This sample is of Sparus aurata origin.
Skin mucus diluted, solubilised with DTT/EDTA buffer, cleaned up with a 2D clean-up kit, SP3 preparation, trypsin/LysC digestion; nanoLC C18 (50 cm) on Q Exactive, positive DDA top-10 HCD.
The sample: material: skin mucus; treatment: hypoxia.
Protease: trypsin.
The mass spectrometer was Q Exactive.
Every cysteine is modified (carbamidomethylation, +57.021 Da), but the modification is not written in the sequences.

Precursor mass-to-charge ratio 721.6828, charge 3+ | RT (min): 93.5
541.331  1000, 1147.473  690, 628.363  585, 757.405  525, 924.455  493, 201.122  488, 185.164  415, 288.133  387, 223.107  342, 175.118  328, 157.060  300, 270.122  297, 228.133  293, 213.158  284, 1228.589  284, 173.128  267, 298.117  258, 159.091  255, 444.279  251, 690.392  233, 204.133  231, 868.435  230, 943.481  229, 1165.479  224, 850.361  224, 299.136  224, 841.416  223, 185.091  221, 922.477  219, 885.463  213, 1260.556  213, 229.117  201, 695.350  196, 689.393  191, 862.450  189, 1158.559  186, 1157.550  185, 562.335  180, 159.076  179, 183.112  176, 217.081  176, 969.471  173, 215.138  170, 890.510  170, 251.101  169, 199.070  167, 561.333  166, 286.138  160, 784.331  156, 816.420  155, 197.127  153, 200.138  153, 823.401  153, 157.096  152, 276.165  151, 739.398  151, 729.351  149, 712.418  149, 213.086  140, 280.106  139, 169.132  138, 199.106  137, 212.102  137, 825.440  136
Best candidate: EWSENRFTDLQESPPSLK (0.90)
Modified residues: none
Precursor error: -0.7 ppm
Matched intensity: 37%
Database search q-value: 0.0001
Protein match: Caspase-8-like (LOC115573378, A0A671WWF6)
Organism: Sparus aurata
Measured neutral mass: 2162.027 Da
Assignments: y4 (444.279), y5 (541.331), y6 (628.363), y7 (757.405), y8 (885.463), y14²⁺ (816.420), y16²⁺ (924.455), b9 (1165.479), y7-H2O (739.398), y8-NH3 (868.435), b2-H2O (298.117), b6-H2O (784.331), b9-H2O (1147.473), b10-H2O (1260.556), a2 (288.133), W immonium (159.091)